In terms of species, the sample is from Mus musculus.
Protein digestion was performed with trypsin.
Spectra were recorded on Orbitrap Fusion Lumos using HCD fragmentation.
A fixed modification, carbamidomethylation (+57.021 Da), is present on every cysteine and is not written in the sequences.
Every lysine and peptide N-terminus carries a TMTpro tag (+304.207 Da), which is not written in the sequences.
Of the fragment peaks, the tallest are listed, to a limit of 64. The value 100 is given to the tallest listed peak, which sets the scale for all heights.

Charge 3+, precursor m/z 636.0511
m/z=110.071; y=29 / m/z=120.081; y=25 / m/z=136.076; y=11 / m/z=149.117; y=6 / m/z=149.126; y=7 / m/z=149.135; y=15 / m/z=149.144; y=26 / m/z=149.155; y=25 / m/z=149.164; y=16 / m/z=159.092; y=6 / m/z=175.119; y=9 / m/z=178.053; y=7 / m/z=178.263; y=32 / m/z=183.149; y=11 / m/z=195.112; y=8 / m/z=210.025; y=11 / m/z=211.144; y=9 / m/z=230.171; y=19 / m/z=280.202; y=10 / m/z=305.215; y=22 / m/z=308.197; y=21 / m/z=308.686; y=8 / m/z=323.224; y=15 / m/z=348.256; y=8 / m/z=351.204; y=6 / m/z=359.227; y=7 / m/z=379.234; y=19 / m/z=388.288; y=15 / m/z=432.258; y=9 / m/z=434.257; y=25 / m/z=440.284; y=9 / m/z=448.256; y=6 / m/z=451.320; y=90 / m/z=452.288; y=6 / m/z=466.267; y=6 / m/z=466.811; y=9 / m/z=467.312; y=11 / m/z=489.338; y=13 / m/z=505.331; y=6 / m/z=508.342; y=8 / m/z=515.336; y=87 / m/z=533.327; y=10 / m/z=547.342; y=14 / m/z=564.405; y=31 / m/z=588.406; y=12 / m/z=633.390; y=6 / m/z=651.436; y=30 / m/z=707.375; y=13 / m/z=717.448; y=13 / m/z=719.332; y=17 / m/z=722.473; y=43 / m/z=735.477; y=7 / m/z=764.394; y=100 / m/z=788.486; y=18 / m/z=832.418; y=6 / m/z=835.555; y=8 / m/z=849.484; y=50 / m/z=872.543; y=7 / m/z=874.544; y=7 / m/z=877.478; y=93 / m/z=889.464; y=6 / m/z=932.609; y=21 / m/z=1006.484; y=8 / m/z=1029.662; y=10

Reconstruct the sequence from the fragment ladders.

Neutral precursor mass: 1905.131 Da, from m/z 636.0511 at charge 3+.

Starting from water plus a proton (19.018), the y series reads from the C-terminus:
y1 451.320: +432.302 = K(+304.21)
y2 564.405: +113.085 = L/I
y3 651.436: +87.031 = S
y4 722.473: +71.037 = A
y5 835.555: +113.082 = L/I
y6 932.609: +97.054 = P
y7 1029.662: +97.053 = P
From the final y ion to the whole peptide (MH+): 876.48 = unidentified residues

b-ion series, N-terminus onward, starting at 1.007 (a proton):
b1 434.257: +433.250 = E with the terminal +304.21
b2 547.342: +113.085 = L/I
b3 707.375: +160.033 = C(+57.02)
b4 764.394: +57.019 = G
b5 877.478: +113.084 = L/I

The peptide that matches is ELCGLPPIASLK, with a calculated mass of 1905.125 Da. The mass differences alone cannot distinguish L from I.

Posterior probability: 99%
Peak identities: y1 at 451.32, y2 at 564.41, y3 at 651.44, y4 at 722.47, y5 at 835.56, y6 at 932.61, y6^2+ at 466.81, y7 at 1029.66, y7^2+ at 515.34, b1 at 434.26, b2 at 547.34, b3 at 707.38, b4 at 764.39, b5 at 877.48, a5 at 849.48, int. LP-CO at 183.15, int. PP at 195.11, int. LP at 211.14, int. LPP at 308.20, int. PPIA at 379.23, int. PPIAS at 466.27, whole tag at 305.22, y6^2+ isotope at 467.31